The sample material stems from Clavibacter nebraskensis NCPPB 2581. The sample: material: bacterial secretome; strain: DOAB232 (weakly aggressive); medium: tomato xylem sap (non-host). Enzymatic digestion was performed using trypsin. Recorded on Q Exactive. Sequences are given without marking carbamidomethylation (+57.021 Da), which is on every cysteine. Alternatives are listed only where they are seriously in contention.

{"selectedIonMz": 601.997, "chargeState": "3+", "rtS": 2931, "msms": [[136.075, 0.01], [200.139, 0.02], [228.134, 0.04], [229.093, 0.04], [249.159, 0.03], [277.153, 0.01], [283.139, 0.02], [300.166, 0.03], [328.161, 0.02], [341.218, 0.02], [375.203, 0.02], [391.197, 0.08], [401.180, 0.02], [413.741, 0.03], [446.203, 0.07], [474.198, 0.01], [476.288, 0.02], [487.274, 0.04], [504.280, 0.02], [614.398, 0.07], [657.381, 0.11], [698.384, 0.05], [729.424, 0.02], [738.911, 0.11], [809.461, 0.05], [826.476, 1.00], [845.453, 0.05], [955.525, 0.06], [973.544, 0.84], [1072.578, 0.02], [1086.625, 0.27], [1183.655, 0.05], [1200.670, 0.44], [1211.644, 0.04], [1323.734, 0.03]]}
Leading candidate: GGNVYINIFPDRPLTK (99%)
Taxon: Clavibacter nebraskensis; Measured neutral mass: 1802.969 Da; Order taken from the database: G1-N3, R12-K16
Peak identities: 136.075 (Y immonium); 200.139 (int(IN-28)); 228.134 (int(IN)); 229.093 (b3); 249.159 (int(YI-28)); 277.153 (int(YI)); 300.166 (a4); 328.161 (b4); 341.218 (int(INI)); 375.203 (int(NIF)); 391.197 (int(YIN)); 413.741 (y7^2+); 474.198 (b5-17); 487.274 (y8^2+); 504.280 (int(YINI)); 614.398 (y5); 657.381 (y11^2+); 729.424 (y6); 738.911 (y12^2+); 826.476 (y7); 955.525 (y8-18); 973.544 (y8); 1086.625 (y9); 1200.670 (y10)